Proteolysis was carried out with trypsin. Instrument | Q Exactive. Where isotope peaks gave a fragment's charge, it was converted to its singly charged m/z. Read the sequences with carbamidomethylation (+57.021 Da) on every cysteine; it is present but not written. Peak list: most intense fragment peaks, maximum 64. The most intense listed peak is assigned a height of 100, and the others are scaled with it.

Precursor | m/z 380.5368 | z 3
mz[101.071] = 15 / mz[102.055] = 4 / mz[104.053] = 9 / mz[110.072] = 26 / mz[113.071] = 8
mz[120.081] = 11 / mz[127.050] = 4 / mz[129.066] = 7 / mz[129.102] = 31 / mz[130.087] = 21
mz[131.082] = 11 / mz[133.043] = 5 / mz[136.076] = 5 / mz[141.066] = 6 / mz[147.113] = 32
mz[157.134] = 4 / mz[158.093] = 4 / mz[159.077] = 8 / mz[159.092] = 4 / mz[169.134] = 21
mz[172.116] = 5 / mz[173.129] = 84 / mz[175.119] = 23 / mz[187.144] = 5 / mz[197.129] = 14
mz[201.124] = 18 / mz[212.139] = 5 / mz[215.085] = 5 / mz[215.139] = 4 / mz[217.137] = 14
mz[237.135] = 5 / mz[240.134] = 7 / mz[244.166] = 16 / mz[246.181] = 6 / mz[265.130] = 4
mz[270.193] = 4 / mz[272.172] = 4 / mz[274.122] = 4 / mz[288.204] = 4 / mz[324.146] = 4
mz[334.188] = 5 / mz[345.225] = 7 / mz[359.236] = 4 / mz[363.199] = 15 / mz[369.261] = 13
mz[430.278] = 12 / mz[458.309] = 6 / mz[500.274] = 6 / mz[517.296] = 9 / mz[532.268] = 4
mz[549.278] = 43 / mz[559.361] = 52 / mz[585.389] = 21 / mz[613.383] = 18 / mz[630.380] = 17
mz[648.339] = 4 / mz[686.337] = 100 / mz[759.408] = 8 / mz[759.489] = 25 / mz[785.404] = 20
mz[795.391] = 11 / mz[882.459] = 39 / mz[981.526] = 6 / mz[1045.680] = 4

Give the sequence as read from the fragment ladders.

Converting the precursor at m/z 380.5368 (3+) to neutral mass gives 1138.589 Da.

Here is the y series, read from the C-terminus and starting from water plus a proton (19.018):
y1 175.119: +156.101 = R
y3 363.199: +188.080 = tentatively G + M, or S + T, order unknown
y4 549.278: +186.079 = W
y5 686.337: +137.059 = H
y6 785.404: +99.067 = V
y7 882.459: +97.055 = P
y8 981.526: +99.067 = V
From the final y ion to the whole peptide (MH+): 158.07 = tentatively A + S, or G + T, order unknown

Putting the steps together: {158.07}VPVHW{188.080}R. This is not a full sequence.

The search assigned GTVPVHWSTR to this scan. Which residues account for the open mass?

158.07 = GT (calculated 158.069)
188.080 = ST (calculated 188.080)
The whole peptide comes to 1138.588 Da, against 1138.589 measured.

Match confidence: confident
Fragment ions: immonium H at 110.07 | a2 at 131.08 | b2-H2O at 141.07 | y1-NH3 at 158.09 | b2 at 159.08 | immonium W at 159.09 | y1 at 175.12 | b3-H2O at 240.13 | int(PVH) at 334.19 | y3 at 363.20 | y4 at 549.28 | y5 at 686.34 | y6 at 785.40 | y7 at 882.46 | y8 at 981.53